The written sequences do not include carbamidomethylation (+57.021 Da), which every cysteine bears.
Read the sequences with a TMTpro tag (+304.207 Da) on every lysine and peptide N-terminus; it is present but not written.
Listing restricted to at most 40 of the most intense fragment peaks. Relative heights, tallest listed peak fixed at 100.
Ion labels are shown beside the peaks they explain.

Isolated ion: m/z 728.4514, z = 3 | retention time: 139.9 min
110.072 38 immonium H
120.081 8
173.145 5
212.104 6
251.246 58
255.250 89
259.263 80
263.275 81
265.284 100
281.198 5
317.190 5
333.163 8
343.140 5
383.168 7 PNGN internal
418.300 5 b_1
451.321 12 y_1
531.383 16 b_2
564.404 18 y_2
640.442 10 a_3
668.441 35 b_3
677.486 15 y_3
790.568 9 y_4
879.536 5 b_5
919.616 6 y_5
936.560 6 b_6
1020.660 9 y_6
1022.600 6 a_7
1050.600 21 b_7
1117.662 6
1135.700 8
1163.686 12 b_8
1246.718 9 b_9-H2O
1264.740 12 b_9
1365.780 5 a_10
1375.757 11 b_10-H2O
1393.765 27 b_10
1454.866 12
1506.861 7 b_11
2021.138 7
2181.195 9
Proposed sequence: ILHPNGNITELLLK, 99%
Modified residues: only the fixed ones; Share of listed intensity explained: 38%; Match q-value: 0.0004; Precursor neutral mass: 2182.332 Da; Termini: one end was not made by the enzyme

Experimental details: Organism: Cricetulus griseus. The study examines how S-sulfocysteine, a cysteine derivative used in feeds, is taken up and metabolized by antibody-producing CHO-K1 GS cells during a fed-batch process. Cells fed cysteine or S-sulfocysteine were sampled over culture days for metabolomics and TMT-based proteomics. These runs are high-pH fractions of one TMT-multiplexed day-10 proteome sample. Sample details: run type: fraction series; strain: CHO-K1 GS; material: cells; extract: tryptic peptides, high pH reversed-phase fraction; fraction: fraction 4. Proteins were proteolysed with trypsin. The experiment used timsTOF Pro as its mass spectrometer.